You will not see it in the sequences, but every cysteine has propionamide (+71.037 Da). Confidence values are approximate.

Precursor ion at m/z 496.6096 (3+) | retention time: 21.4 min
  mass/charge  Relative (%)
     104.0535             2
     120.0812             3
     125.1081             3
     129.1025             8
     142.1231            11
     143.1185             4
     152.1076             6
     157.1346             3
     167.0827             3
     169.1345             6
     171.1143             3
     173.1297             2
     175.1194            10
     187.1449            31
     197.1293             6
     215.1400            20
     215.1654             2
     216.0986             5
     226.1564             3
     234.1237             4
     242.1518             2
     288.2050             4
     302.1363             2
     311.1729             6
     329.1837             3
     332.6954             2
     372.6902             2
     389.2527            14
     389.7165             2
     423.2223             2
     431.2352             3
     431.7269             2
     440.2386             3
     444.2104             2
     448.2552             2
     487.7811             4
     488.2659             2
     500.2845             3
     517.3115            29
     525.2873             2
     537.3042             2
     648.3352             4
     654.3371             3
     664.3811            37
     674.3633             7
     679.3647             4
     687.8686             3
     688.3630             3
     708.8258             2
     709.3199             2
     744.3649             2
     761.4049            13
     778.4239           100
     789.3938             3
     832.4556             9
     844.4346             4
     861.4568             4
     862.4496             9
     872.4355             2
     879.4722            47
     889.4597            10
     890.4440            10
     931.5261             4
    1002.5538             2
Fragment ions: 129.1025 [y1-H2O] | 173.1297 [a2] | 537.3042 [y10++] | 648.3352 [y5] | 687.8686 [y13++] | 832.4556 [y7] | 931.5261 [y8] | 1002.5538 [y9]
Proposed peptides:
- ISDVAAVAITDREK (90%)
Modified residues: none | Theoretical neutral mass: 1486.7991 Da | Error: +5.3 ppm | Explained intensity: 7% | Cleavages seen: 6 of 13 | Observed mass: 1486.807 Da

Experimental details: The origin of the sample is Desulfofundulus sp. TPOSR. The proteins underwent trypsin digestion. The spectra come from Orbitrap Exploris 480, and fragmentation was by HCD.